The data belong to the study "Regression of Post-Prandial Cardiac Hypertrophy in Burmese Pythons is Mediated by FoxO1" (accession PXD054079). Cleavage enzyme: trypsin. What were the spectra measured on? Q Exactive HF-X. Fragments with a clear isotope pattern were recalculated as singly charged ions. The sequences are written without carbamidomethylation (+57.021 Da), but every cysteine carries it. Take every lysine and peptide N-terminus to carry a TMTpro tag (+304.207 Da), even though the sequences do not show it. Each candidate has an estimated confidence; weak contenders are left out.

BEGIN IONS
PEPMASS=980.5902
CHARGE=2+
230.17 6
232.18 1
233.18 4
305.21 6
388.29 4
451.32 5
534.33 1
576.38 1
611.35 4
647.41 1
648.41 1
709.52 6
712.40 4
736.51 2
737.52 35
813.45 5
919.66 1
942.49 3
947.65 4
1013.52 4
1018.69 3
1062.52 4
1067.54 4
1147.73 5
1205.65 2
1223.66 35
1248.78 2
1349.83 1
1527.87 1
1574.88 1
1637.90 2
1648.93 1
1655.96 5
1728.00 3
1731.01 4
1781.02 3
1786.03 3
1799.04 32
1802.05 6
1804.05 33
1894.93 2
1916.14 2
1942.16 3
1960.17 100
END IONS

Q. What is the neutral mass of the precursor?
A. M = (m/z − 1.00728) × 2 = 1959.166 Da.

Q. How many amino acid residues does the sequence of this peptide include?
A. It contains 9 residues.

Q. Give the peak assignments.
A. 305.21 (whole tag); 451.32 (y1); 611.35 (y2); 709.52 (a1); 712.40 (y3); 737.52 (b1); 813.45 (y4); 919.66 (a3); 942.49 (y5); 947.65 (b3); 1013.52 (y6); 1018.69 (b4); 1147.73 (b5); 1205.65 (y8-H2O); 1223.66 (y8); 1248.78 (b6); 1349.83 (b7); 1960.17 (prec)

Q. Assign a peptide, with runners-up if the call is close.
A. KPLAETTCK
Confidence: near certain

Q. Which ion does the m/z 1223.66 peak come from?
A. The signal at m/z 1223.66 is annotated y8: the last 8 residues (PLAETTCK), charge 1+.

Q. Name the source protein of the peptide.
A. Complement factor B-like (LOC103052347, A0A9F2REA6), residues 190 to 198.

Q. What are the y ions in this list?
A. y1, y2, y3, y4, y5, y6 and y8.